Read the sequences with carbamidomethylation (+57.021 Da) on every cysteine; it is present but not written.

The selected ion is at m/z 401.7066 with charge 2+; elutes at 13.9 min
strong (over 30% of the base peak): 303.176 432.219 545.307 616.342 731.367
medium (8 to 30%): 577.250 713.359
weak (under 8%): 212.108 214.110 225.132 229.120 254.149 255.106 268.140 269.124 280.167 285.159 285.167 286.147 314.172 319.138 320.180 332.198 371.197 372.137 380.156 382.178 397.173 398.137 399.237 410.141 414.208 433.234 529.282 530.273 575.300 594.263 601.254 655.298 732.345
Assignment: ADALEQR
Probability: 0.99
Mods: none | Bonds covered: 5 of 6
Interpreted peaks:
y2 303.176
y3 432.219
y4 545.307
y5 616.342
y6 731.367
b4 371.197
y2-H2O 285.167
y2-NH3 286.147
y3-H2O 414.208
y6-H2O 713.359
internal ALE 314.172

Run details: Taxon: Caulobacter vibrioides NA1000. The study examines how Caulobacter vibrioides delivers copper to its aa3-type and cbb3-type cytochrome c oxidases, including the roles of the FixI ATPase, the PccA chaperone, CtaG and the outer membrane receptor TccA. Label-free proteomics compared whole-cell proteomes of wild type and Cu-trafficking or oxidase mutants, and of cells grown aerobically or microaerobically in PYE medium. Cleaved with trypsin. The spectra were recorded on timsTOF Pro.